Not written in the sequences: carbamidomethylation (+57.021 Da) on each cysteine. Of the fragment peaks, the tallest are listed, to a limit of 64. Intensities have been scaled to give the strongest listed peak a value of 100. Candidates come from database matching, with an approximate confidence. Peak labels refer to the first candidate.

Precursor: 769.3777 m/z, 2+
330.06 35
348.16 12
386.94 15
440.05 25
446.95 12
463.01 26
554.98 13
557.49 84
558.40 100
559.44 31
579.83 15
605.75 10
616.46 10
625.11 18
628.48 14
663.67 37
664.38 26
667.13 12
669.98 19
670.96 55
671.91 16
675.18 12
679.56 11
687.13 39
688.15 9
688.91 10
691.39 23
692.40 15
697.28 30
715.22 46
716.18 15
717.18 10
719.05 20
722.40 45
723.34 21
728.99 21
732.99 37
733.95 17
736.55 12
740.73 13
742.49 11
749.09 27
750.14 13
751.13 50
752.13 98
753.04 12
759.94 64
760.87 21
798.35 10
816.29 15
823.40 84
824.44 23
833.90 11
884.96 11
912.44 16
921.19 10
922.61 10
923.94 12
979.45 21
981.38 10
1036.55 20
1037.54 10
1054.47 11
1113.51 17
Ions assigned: 697.28 is b8-H2O; 715.22 is b8; 716.18 is b8 iso1; 722.40 is y6; 723.34 is y6 iso1; 798.35 is b9-H2O; 816.29 is b9; 823.40 is y7; 824.44 is y7 iso1; 922.61 is y8; 979.45 is y9; 1036.55 is y10; 1037.54 is y10 iso1; 1113.51 is b12
Leading candidate: AATEEGGVTPSIYSR (0.99)
Modified residues: none
Molecular formula: C65H104N18O25
Mass error: -0.7 ppm
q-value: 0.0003
Precursor neutral mass: 1536.741 Da

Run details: Digested with trypsin. These are CID spectra. Fragment masses are of low resolution, good to about 0.5 m/z.